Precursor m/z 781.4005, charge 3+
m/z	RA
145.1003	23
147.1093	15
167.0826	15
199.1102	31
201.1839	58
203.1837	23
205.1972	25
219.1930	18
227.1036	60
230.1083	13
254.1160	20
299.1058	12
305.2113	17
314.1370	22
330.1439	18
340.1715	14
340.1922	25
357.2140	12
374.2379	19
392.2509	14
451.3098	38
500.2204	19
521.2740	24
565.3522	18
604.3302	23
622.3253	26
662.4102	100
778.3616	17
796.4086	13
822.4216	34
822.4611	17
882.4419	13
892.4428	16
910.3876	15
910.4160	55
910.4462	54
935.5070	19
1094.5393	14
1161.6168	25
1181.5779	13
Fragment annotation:
- y1, 451.3098
- y2, 565.3522
- y3, 662.4102
- y7, 1161.6168
- b1, 392.2509
- b3, 622.3253
- b5, 796.4086
- b6, 910.4462
- b8, 1094.5393
- b9, 1181.5779
- b3-H2O, 604.3302
- b6-H2O, 892.4428
- a6, 882.4419
- int. SPE, 314.1370
- int. PEIC[Carbamidomethyl], 500.2204
- tag ion, 305.2113
ID: [iTRAQ8plex]-SETSSNPSSPEIC[Carbamidomethyl]PNK[iTRAQ8plex]
P(correct): 99%
Modified residues: an iTRAQ 8-plex tag on the N-terminus, carbamidomethylation on C13 and an iTRAQ 8-plex tag on K16
Calculated mass: 2341.1681 Da
Precursor error: +4.9 ppm
Cleavages seen: 9 of 15
Precursor neutral mass: 2341.180 Da
Order not shown by the fragments: E2-T3, P7-S8, P10-C13

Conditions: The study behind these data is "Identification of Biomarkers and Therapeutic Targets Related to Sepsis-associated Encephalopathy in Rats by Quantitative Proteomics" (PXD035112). Sample: Rattus norvegicus. Proteolysis was carried out with trypsin. Note that the instrument was TripleTOF 5600.